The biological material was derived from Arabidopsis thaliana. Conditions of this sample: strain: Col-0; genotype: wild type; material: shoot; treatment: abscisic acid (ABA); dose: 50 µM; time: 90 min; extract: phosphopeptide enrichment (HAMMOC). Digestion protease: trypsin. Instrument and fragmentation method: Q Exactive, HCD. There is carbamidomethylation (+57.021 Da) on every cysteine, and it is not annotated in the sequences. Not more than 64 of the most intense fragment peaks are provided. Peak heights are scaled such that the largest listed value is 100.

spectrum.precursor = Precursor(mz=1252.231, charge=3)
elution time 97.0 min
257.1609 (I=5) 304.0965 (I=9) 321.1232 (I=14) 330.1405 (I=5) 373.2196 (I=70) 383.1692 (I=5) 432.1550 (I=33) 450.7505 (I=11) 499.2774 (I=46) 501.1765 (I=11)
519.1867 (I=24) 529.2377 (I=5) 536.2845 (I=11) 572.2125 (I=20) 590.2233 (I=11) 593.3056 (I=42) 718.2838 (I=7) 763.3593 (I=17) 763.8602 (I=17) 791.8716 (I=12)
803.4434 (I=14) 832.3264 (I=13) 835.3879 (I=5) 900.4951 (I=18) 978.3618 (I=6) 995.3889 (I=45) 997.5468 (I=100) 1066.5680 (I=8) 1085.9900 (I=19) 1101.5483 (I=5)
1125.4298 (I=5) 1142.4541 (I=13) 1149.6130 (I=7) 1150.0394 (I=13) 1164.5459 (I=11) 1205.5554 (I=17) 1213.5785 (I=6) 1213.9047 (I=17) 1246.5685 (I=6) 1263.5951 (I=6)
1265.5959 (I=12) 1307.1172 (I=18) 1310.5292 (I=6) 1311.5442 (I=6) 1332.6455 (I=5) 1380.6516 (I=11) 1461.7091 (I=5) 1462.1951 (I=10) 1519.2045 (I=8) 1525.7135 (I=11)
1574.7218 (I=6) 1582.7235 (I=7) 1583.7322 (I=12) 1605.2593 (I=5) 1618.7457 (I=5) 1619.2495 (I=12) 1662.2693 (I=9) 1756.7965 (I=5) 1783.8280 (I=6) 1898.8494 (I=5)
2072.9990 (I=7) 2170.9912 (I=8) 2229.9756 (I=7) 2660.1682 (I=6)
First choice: (+42.01)-M(+15.99)NQSAQNYFSVQKPSETSSGPYTS(+79.97)PPPIGYPTR (prob. 0.80); else (+42.01)-M(+15.99)NQSAQNYFSVQKPSETSSGPY(+79.97)TSPPPIGYPTR (prob. 0.15)
Positional isomers that this scan does not fully resolve.
Measured neutral mass: 3753.671 Da
Ion assignments (best match): 257.16 = int. QK, 304.10 = b_2, 330.14 = int. NQS, 373.22 = y_3, 432.16 = b_3, 450.75 = y_8++, 499.28 = y_9++, 501.18 = b_4-H2O, 519.19 = b_4, 536.28 = y_4, 572.21 = b_5-H2O, 590.22 = b_5, 593.31 = y_5, 718.28 = b_6, 763.36 = y_13++, 763.86 = y_13++ isotope, 791.87 = y_14++, 803.44 = y_7, 832.33 = b_7, 835.39 = y_15++, 900.50 = y_8, 978.36 = b_8-NH3, 995.39 = b_8, 997.55 = y_9, 1066.57 = y_10-H3PO4, 1085.99 = y_20++, 1125.43 = b_9-NH3, 1142.45 = b_9, 1150.04 = y_21++, 1164.55 = y_10, 1205.56 = y_22-NH3++, 1263.60 = y_23++, 1265.60 = y_11, 1307.12 = y_24++, 1311.54 = b_11-NH3, 1380.65 = y_25++, 1462.20 = y_26++, 1519.20 = y_27++, 1525.71 = y_13, 1574.72 = y_28-NH3++, 1582.72 = y_14, 1583.73 = y_14 isotope, 1618.75 = y_29++, 1619.25 = y_29++ isotope, 1662.27 = y_30++, 1756.80 = y_16, 2073.00 = y_20-H3PO4, 2229.98 = b_20, 2660.17 = b_24-H3PO4